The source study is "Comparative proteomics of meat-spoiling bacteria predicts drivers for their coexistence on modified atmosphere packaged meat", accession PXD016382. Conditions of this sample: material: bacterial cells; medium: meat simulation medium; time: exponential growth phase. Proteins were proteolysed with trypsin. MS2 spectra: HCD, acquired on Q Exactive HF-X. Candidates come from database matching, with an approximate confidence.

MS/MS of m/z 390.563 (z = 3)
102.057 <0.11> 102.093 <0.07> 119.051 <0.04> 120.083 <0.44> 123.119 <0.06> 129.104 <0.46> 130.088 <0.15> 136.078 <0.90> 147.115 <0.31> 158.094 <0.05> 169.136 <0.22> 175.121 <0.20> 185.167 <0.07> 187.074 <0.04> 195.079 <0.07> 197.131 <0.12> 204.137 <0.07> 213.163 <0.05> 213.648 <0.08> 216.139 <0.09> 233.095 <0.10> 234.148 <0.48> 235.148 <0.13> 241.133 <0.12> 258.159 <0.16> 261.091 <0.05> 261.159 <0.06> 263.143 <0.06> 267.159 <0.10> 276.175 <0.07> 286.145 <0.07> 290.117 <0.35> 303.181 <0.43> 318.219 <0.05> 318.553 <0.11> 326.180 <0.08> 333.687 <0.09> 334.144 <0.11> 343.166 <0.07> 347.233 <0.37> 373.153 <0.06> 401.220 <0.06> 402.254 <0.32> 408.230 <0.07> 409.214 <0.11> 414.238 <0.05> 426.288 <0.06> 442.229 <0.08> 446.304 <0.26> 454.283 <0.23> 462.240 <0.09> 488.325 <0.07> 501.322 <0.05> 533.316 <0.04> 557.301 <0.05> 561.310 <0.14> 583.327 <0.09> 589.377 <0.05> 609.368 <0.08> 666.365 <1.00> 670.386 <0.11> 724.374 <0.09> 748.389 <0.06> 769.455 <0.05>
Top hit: FKGEVYVLSK - 0.99
Formula: C56H88N12O15 | Calculated monoisotopic mass: 1168.6492 Da | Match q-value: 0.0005 | Source protein: Elongation factor Tu (tuf, A0AAW8R7R3) | Species: Carnobacterium divergens | Residues the ladder does not order: F1-K2, G3-E4
Ions assigned:
102.057  imm E
120.083  imm F
129.104  y(1)-H2O
130.088  y(1)-NH3
136.078  imm Y
147.115  y(1)
158.094  b(3)-H2O^2
216.139  y(2)-H2O
234.148  y(2)
276.175  b(2)
286.145  internal GEV
347.233  y(3)
414.238  internal KGEV
446.304  y(4)
462.240  b(4)
533.316  a(5)
561.310  b(5)
609.368  y(5)
724.374  b(6)
Probably co-isolated: IKAELDVVGAR [z=3] - y(1) 175.121, y(3) 303.181, y(4) 402.254, y(5) 501.322, b(6) 670.386, b(7) 769.455